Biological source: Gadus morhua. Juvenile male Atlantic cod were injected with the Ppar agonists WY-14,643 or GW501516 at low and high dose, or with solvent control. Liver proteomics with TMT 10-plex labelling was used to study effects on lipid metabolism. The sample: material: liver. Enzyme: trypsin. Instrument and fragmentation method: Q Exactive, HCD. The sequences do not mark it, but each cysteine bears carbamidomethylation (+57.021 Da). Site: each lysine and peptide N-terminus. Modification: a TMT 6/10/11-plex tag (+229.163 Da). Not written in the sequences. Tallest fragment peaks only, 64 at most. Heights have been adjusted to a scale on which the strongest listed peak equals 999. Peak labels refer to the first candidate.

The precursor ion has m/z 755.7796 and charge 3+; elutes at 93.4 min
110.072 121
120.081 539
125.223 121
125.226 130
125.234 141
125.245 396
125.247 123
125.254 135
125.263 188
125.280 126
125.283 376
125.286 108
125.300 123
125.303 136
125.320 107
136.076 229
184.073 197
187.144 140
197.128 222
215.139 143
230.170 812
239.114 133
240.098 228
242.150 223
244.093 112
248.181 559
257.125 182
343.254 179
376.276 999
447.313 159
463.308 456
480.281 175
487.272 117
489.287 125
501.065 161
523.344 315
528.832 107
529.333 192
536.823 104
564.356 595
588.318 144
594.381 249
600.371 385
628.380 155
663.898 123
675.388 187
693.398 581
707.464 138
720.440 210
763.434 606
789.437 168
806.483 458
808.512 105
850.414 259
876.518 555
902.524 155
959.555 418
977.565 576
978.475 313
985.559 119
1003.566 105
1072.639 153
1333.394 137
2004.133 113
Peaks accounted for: 376.276 y1 +K, 463.308 y2 +S, 564.356 y3 +T, 693.398 y4 +E, 806.483 y5 +L, 343.254 b1 +L, 529.333 b2 +W, 600.371 b3 +A, 763.434 b4 +Y, 876.518 b5 +L, 977.565 b6 +T, 675.388 y4-H2O, 959.555 b6-H2O, 1072.639 b7-H2O, 187.144 int(LT-CO), 197.128 int(LT-H2O), 215.139 int(LT), 242.150 int(IQ), 257.125 int(QQ), 136.076 imm(Y), 230.170 tag ion
Best candidate: LWAYLTIQQLLETSK
Estimated confidence: confident
Chemical formula: C101[13C]8H175N21[15N]2O28; Error: -0.7 ppm; Share of listed intensity explained: 51%; Neutral mass: 2264.317 Da
Probably mixed in: IDLSMLTIGDGLTLAFK, 3+, precursor 756.11. Ions: 523.344 y2, 594.381 y3, 707.464 y4, 789.437 b5, 808.512 y5, 902.524 b6, 1003.566 b7